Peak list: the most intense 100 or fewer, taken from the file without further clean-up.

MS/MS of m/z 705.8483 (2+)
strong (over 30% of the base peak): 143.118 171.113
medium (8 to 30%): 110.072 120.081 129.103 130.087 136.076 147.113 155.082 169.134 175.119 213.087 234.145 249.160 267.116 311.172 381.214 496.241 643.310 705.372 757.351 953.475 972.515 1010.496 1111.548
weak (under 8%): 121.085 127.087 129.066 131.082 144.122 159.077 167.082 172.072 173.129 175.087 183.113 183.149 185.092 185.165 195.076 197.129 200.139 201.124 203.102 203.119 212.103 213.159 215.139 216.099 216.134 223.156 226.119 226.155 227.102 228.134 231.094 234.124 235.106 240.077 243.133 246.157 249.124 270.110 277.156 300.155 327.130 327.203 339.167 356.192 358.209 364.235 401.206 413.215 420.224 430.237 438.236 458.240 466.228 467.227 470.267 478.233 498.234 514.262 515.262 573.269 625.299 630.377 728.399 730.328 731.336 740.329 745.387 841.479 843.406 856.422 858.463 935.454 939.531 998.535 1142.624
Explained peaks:
- y1, 147.11
- y2, 234.15
- y3, 381.21
- y4, 496.24
- y5, 643.31
- y6, 757.35
- y7, 856.42
- y8, 953.48
- y9, 1010.50
- y10, 1111.55
- b2, 171.11
- b3, 300.16
- b4, 401.21
- y1-H2O, 129.10
- y1-NH3, 130.09
- y2-H2O, 216.13
- y4-H2O, 478.23
- y5-H2O, 625.30
- y6-NH3, 740.33
- a2, 143.12
- internal GP-CO, 127.09
- internal TG-CO, 131.08
- internal GP, 155.08
- internal TG, 159.08
- internal PV-CO, 169.13
- internal PV, 197.13
- internal IE-CO, 215.14
- internal FS, 235.11
- internal IE, 243.13
- internal PVN, 311.17
- internal PVNF, 458.24
- internal PVNFN(deam), 573.27
- imm F, 120.08
- imm F iso1, 121.09
- a2 iso1, 144.12
Assignment: GIETGPVNFN(deam)FSK, 0.99
Modifications: deamidation on N10 | Molecular formula: C64H95N15O21 | Calculated mass: 1409.6827 Da | Intensity explained: 60% | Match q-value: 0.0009 | Precursor neutral mass: 1409.682 Da | Stretches of unproven order: G1-I2

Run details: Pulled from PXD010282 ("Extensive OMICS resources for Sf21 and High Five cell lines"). Species listed for the study: Spodoptera frugiperda and Trichoplusia ni. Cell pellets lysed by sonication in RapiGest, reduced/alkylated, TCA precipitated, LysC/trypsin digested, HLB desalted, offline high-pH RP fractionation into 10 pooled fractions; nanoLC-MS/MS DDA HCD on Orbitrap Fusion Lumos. Sample details: strain: Sf21; material: cells; extract: tryptic peptides, high pH reversed-phase prefractionated; method: MaxQuant Andromeda peak list, HCD FTMS. Protein cleavage by trypsin. Where isotope peaks gave a fragment's charge, it was converted to its singly charged m/z.